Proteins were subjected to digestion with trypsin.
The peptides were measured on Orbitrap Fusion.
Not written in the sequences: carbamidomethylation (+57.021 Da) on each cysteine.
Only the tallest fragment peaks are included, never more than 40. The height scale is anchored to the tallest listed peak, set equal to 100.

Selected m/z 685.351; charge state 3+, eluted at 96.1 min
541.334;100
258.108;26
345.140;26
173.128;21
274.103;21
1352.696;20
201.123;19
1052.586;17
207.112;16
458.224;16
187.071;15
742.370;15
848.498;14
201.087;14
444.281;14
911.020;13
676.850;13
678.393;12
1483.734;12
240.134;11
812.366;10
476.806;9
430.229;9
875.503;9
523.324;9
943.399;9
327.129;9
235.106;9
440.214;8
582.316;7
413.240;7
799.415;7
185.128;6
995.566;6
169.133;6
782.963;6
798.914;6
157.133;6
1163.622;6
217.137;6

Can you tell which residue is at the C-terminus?
Lysine [K].

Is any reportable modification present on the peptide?
Nope.

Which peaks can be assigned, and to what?
444.281 = y4, 541.334 = y5, 678.393 = y6, 848.498 = y8, 995.566 = y9, 1052.586 = y10, 1352.696 = y13, 676.850 = y13^2+, 1483.734 = y14, 742.370 = y14^2+, 798.914 = y15^2+, 201.123 = b2, 458.224 = b5, 523.324 = y5-H2O, 1163.622 = y11-NH3, 582.316 = y11-NH3^2+, 240.134 = b3-H2O, 440.214 = b5-H2O, 173.128 = a2, 430.229 = a5, 157.133 = AL-CO internal, 185.128 = AL internal, 187.071 = GE internal, 201.087 = EA internal, 258.108 = GEA internal, 274.103 = SGE internal, 345.140 = SGEA internal, 799.415 = y15^2+ 13C

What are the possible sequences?
ISGEALMGDQGFGLHPPTVK (99%)

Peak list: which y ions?
y4, y5, y6, y8, y9, y10, y13, y14 and y15.

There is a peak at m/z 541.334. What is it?
At m/z 541.334: y5, corresponding to the last 5 residues (PPTVK), charge 1+.

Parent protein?
Uridylate kinase (pyrH, Q5LSV4, Ruegeria pomeroyi), residues 25 to 44.

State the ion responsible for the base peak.
m/z 541.334 is assigned as y5, that is, the last 5 residues (PPTVK), charge 1+.